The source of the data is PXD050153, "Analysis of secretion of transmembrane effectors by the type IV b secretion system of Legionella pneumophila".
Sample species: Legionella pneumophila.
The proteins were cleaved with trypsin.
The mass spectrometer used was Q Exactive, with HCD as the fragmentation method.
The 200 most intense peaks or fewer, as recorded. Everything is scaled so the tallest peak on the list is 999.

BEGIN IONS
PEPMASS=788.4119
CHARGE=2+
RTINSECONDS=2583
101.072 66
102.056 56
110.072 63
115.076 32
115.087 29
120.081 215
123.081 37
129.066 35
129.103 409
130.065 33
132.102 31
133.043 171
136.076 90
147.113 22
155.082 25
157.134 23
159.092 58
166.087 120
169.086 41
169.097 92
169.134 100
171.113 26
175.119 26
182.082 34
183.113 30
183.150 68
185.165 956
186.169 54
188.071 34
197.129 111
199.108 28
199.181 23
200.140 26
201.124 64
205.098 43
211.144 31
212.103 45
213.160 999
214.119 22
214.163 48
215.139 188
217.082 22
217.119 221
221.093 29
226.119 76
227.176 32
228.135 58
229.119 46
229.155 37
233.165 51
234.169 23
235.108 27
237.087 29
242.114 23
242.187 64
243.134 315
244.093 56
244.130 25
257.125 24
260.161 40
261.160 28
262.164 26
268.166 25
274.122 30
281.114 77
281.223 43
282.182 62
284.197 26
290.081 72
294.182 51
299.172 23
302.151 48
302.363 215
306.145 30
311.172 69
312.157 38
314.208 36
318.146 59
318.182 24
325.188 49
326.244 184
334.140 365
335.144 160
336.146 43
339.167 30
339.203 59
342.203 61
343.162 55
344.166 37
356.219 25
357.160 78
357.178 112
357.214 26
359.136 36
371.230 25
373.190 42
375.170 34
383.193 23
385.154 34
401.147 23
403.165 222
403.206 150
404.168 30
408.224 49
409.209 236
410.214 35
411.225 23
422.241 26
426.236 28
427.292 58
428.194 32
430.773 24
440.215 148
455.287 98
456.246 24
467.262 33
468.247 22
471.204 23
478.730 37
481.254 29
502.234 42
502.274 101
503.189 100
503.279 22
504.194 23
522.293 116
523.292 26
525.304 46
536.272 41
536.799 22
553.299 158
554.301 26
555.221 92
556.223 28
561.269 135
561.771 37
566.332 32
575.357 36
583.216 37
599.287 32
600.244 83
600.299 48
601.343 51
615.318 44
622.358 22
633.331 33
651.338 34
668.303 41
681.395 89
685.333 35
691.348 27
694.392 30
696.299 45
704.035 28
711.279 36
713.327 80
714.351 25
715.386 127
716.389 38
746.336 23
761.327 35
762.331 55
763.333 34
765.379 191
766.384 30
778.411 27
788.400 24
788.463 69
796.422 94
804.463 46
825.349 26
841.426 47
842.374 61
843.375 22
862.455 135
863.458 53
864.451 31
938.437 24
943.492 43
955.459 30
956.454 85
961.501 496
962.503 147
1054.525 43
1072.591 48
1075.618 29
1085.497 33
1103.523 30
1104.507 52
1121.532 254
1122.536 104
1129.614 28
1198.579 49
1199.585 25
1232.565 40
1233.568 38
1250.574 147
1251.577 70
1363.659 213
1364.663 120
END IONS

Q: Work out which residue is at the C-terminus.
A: Phenylalanine (F).

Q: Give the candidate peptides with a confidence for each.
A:
- LVLEC[+57.0215]PVNELKDF, probability 99%

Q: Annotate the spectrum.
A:
m/z 213.16: b2
m/z 185.17: a2
m/z 961.50: y8
m/z 243.13: int(LE)
m/z 1121.53: y9
m/z 409.21: y3
m/z 403.17: int(LEC[+57.0215])
m/z 120.08: immonium F
m/z 1363.66: y11
m/z 765.38: y6
m/z 215.14: int(LE-CO)
m/z 326.24: b3
m/z 133.04: immonium C(cam)
m/z 553.30: int(PVNEL)
m/z 440.22: int(PVNE)
m/z 962.50: y8+i
m/z 1250.57: y10
m/z 561.27: y9²⁺
m/z 1364.66: y11+i
m/z 166.09: y1
m/z 522.29: y4
m/z 357.18: int(NEL)
m/z 197.13: int(PV)
m/z 1122.54: y9+i
m/z 169.13: int(PV-CO)
m/z 455.29: b4
m/z 681.40: int(PVNELK)
m/z 357.16: int(C[+57.0215]PV)
m/z 281.11: y2
m/z 290.08: int(EC[+57.0215])
m/z 1251.58: y10+i
m/z 311.17: int(PVN)
m/z 242.19: int(LK)
m/z 342.20: int(VLE)
m/z 427.29: a4
m/z 244.09: int(NE)
m/z 102.06: immonium E
m/z 343.16: int(VNE)
m/z 186.17: a2+i
m/z 1104.51: y9-NH3
m/z 214.16: b2+i
m/z 615.32: b5
m/z 943.49: y8-H2O
m/z 1054.53: b9
m/z 502.23: int(VLEC[+57.0215])
m/z 1232.57: y10-H2O
m/z 1233.57: y10-H2O+i
m/z 561.77: y9²⁺+i
m/z 410.21: y3+i
m/z 385.15: int(LEC[+57.0215]-H2O)
m/z 651.34: y5
m/z 633.33: y5-H2O
m/z 404.17: int(LEC[+57.0215])+i
m/z 339.17: int(NEL-H2O)
m/z 766.38: y6+i
m/z 1103.52: y9-H2O
m/z 481.25: y8²⁺
m/z 523.29: y4+i
m/z 554.30: int(PVNEL)+i
m/z 357.21: int(LKD)
m/z 371.23: int(ELK)
m/z 244.13: int(KD)
m/z 456.25: int(VNEL)
m/z 383.19: y6²⁺
m/z 471.20: int(C[+57.0215]PVN)
m/z 214.12: int(VN)